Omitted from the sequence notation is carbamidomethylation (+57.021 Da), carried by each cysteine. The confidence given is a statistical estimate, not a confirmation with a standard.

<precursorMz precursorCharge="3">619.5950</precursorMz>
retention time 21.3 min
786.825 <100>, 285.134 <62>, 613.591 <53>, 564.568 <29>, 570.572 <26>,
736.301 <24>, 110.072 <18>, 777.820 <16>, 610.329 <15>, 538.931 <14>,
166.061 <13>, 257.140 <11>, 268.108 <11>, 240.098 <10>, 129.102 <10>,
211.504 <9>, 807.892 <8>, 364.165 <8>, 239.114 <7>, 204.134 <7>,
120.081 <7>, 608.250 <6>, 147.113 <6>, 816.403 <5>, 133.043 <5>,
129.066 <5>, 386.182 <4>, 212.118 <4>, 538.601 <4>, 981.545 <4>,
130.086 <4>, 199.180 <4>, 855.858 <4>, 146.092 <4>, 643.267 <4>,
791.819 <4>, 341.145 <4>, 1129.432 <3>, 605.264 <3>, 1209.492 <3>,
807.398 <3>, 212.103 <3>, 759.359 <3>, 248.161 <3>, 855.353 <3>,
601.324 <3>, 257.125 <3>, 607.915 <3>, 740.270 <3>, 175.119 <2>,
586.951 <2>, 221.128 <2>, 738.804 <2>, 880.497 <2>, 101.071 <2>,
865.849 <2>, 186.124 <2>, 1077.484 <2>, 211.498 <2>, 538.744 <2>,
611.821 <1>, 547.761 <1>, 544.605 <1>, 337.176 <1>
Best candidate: FHTGERPYECSECGK - very high, 99%
Modifications: only the fixed ones; Chemical formula: C77H113N23O27S2; Error: +0.8 ppm; Intensity explained: 65%; Bonds covered: 9 of 14; Measured neutral mass: 1855.763 Da; Stretches of unproven order: G4-E5, P7-E9, C10-E12
Fragment ions: 786.825 [y13 2+]; 285.134 [b2]; 613.591 [prec-H2O 3+]; 570.572 [y14 3+]; 736.301 [y12 2+]; 110.072 [Imm-H]; 777.820 [y13-H2O 2+]; 257.140 [a2]; 129.102 [y1-H2O]; 364.165 [y3]; 239.114 [int. HT]; 204.134 [y2]; 120.081 [Imm-F]; 147.113 [y1]; 133.043 [Imm-C(cam)]; 386.182 [b3]; 130.086 [y1-NH3]; 855.858 [y14 2+ isotope]; 643.267 [y10 2+]; 1129.432 [y9]; 855.353 [y14 2+]; 740.270 [y6]; 186.124 [y2-H2O]

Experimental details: Species of origin: Homo sapiens. Recorded for this sample: strain: U2OS; material: cells; method: Q Exactive HF; fraction: F1. Digestion enzyme: trypsin. The method of fragmentation was HCD.